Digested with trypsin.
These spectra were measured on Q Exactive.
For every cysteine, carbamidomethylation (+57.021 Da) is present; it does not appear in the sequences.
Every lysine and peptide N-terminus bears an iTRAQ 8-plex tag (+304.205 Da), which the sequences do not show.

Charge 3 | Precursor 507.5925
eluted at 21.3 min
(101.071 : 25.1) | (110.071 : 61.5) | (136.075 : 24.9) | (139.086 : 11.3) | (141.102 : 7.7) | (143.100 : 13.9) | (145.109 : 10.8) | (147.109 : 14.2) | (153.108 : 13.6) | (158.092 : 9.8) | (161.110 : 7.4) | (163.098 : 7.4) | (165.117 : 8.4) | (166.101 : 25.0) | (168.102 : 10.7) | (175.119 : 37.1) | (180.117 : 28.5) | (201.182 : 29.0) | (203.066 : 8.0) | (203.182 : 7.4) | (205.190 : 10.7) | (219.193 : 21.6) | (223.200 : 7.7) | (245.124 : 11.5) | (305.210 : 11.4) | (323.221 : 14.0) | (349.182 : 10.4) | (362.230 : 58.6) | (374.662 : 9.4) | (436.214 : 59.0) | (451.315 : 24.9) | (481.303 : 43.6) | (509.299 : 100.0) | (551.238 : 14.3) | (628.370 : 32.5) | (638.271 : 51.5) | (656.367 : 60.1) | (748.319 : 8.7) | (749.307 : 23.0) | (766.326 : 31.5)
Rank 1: GFFVQSDSSSR [99%]
Monoisotopic mass: 1519.7574 Da | Precursor mass error: -1.1 ppm | Intensity explained: 63% | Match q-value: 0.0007 | Protein: Putative CD11-like protein (A0A3Q9VEY4) | Location: 673-683 | Organism: Ctenopharyngodon idella | Neutral mass: 1519.756 Da
Ion assignments:
(101.071 : 25.1) imm(Q) | (110.071 : 61.5) unknown | (136.075 : 24.9) unknown | (139.086 : 11.3) unknown | (141.102 : 7.7) unknown | (143.100 : 13.9) unknown | (145.109 : 10.8) unknown | (147.109 : 14.2) unknown | (153.108 : 13.6) unknown | (158.092 : 9.8) y1-NH3 | (161.110 : 7.4) unknown | (163.098 : 7.4) unknown | (165.117 : 8.4) unknown | (166.101 : 25.0) unknown | (168.102 : 10.7) unknown | (175.119 : 37.1) y1 | (180.117 : 28.5) unknown | (201.182 : 29.0) unknown | (203.066 : 8.0) SD internal | (203.182 : 7.4) unknown | (205.190 : 10.7) unknown | (219.193 : 21.6) unknown | (223.200 : 7.7) unknown | (245.124 : 11.5) y2-NH3 | (305.210 : 11.4) tag ion | (323.221 : 14.0) unknown | (349.182 : 10.4) y3 | (362.230 : 58.6) b1 | (374.662 : 9.4) y7-H2O^2 | (436.214 : 59.0) y4 | (451.315 : 24.9) unknown | (481.303 : 43.6) a2 | (509.299 : 100.0) b2 | (551.238 : 14.3) y5 | (628.370 : 32.5) a3 | (638.271 : 51.5) y6 | (656.367 : 60.1) b3 | (748.319 : 8.7) y7-H2O | (749.307 : 23.0) y7-NH3 | (766.326 : 31.5) y7